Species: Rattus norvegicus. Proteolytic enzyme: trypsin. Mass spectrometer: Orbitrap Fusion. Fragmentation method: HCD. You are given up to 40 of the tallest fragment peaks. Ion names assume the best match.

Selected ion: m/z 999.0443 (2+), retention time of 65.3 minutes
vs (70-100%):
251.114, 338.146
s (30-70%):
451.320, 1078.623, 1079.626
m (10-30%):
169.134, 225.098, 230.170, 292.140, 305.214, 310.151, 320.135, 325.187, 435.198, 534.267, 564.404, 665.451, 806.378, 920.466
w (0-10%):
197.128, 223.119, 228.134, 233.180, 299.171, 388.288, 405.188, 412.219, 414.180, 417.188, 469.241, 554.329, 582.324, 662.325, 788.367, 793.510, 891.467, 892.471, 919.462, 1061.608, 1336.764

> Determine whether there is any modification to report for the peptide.
Yes, report acetylation on the N-terminus and a TMTpro tag on K16.

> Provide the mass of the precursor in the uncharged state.
In daltons, 1996.074, from (m/z − 1.00728) × 2.

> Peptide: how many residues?
It contains 16 residues.

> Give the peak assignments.
451.320 y1; 564.404 y2; 665.451 y3; 793.510 y4; 1078.623 y7; 251.114 b2; 338.146 b3; 435.198 b4; 534.267 b5; 662.325 b6; 806.378 b8; 919.462 b9; 1061.608 y7-17; 320.135 b3-18; 417.188 b4-18; 788.367 b8-18; 223.119 a2; 310.151 a3; 891.467 a9; 169.134 int. PV-28; 197.128 int. PV; 225.098 int. HS; 228.134 int. VQ; 325.187 int. PVQ; 412.219 int. SPVQ; 414.180 int. PGMQ; 469.241 int. PVQSG; 582.324 int. PVQSGL; 305.214 tag ion; 920.466 b9+i; 1079.626 y7+i

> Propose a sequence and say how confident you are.
[Acetyl]-AHSPVQSGLPGMQTLK[TMTpro]
Confidence in the match: very strong, 99%

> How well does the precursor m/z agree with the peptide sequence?
Since the calculated m/z is 999.0441, the error works out to +0.2 ppm.

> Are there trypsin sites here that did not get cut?
Zero missed sites.

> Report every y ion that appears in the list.
y1, y2, y3, y4 and y7.

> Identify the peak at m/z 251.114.
You are looking at b2 at m/z 251.114, which corresponds to the first 2 residues (AH), charge 1+.